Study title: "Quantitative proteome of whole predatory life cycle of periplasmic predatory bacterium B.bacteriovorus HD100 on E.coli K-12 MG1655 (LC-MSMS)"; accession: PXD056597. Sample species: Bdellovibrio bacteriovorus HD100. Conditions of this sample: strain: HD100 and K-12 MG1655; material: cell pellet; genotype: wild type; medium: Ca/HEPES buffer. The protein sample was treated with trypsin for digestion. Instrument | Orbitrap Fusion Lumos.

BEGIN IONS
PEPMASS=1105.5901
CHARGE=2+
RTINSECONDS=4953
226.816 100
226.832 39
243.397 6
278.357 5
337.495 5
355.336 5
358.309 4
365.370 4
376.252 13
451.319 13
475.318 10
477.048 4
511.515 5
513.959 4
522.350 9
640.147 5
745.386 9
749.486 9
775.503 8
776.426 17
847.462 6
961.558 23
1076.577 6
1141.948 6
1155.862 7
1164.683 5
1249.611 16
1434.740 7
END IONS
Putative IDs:
#1 [+304.2071]-AVWDAWTDPDQVAK[+304.2071] (prob. 99%)
PTMs: a TMTpro tag on the N-terminus and a TMTpro tag on K14 | Elemental formula: C89[13C]14H154N20[15N]4O29 | Precursor error: -0.4 ppm | Share of listed intensity explained: 37% | Bonds covered: 9 of 13 | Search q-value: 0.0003 | Source protein: Activator of Hsp90 ATPase homologue 1/2-like C-terminal domain-containing protein (Bd3667, Q6MH87) | Organism: Bdellovibrio bacteriovorus | Measured neutral mass: 2209.166 Da
Fragment assignments: 451.319 y1 | 522.350 y2 | 749.486 y4 | 961.558 y6 | 1076.577 y7 | 1434.740 y10 | 376.252 b1 | 475.318 b2 | 776.426 b4 | 847.462 b5 | 1249.611 b8